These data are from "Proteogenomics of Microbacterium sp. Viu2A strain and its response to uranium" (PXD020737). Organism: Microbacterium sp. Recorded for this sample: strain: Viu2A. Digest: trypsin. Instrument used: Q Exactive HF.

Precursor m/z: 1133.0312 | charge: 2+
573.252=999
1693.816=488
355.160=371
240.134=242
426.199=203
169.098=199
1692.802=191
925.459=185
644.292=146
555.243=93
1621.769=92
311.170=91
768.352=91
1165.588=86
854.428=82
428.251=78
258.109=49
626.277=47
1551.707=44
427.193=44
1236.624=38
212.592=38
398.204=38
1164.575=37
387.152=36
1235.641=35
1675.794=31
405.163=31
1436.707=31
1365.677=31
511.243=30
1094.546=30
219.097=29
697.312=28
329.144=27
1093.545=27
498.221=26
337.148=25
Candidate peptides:
- KVEAPAEEAPAAAEADAAPAADAE (probable, 90%)
Precursor error: +1.5 ppm
Matched intensity: 78%
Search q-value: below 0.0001
Protein match: Small ribosomal subunit protein bS16 (rpsP, A0A4Y4B6K9)
Location: 119-142
Precursor neutral mass: 2264.048 Da
Annotation:
169.10 int(AP)
219.10 y2
240.13 int(APA)
258.11 int(ADA)
311.17 int(APAA)
329.14 int(ADAA)
355.16 int(DAAP)
387.15 y4-H2O
405.16 y4
426.20 int(PAADA)
428.25 b4
498.22 int(PAEEA)
555.24 y6-H2O
573.25 y6
626.28 y7-H2O
644.29 y7
697.31 y8-H2O
854.43 b8
925.46 b9
1093.55 b11
1094.55 b11 isotope
1164.58 b12
1235.64 b13
1621.77 b17
1675.79 b18-NH3
1692.80 b18